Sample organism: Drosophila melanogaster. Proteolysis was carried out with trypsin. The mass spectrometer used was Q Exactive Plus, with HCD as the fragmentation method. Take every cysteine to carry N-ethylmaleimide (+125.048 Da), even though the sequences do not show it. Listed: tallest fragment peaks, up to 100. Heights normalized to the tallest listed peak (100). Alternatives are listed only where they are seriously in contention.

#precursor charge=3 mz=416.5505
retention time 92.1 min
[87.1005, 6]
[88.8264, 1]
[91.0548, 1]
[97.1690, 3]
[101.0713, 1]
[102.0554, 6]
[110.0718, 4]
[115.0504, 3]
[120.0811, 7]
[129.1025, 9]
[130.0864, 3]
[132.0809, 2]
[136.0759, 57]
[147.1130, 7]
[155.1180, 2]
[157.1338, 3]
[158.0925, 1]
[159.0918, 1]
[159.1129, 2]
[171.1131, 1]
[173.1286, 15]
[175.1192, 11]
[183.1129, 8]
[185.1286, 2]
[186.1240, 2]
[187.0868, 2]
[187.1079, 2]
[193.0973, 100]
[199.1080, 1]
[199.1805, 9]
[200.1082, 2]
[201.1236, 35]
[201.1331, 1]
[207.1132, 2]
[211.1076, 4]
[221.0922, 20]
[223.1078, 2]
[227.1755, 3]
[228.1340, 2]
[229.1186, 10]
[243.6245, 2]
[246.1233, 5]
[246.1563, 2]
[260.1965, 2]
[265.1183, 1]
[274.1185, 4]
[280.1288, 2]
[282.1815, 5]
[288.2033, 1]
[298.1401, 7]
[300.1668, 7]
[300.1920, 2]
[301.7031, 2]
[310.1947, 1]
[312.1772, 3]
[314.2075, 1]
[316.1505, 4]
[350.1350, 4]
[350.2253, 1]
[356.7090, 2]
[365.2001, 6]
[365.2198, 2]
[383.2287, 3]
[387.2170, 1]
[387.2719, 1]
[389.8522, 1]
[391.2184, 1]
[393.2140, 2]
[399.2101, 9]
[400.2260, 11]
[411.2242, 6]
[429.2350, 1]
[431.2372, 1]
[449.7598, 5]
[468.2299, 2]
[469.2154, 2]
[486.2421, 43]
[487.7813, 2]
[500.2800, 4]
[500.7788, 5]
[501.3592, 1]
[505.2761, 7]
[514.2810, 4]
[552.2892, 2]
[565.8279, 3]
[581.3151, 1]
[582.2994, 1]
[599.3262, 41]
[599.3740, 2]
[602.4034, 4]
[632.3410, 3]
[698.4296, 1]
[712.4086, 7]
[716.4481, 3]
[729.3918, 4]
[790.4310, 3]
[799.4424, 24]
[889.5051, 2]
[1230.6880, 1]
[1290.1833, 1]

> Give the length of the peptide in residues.
Residue count: 11.

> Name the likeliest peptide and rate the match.
GYEVSIISSHR (high)

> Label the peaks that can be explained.
175.1192 y1; 312.1772 y2; 399.2101 y3; 200.1082 y3^2; 486.2421 y4; 243.6245 y4^2; 599.3262 y5; 300.1668 y5^2; 712.4086 y6; 356.7090 y6^2; 799.4424 y7; 400.2260 y7^2; 449.7598 y8^2; 514.2810 y9^2; 221.0922 b2; 350.1350 b3; 158.0925 y1-NH3; 468.2299 y4-H2O; 469.2154 y4-NH3; 581.3151 y5-H2O; 582.2994 y5-NH3; 391.2184 y7-H2O^2; 505.2761 y9-H2O^2; 193.0973 a2; 159.1129 internal-VS-CO; 173.1286 internal-SI-CO; 183.1129 internal-SI-H2O; 187.1079 internal-VS; 199.1805 internal-II-CO; 201.1236 internal-SI; 211.1076 internal-EV-H2O; 227.1755 internal-II; 229.1186 internal-EV; 282.1815 internal-VSI-H2O; 298.1401 internal-EVS-H2O; 300.1920 internal-VSI; 314.2075 internal-SII; 316.1505 internal-EVS; 429.2350 internal-EVSI; 102.0554 immonium E; 110.0718 immonium H; 136.0759 immonium Y

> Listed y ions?
y1, y2, y3, y4, y5, y6, y7, y8 and y9.

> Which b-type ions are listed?
b2 and b3.

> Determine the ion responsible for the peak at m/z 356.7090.
The m/z 356.7090 peak is y6^2, meaning the last 6 residues (IISSHR), charge 2+.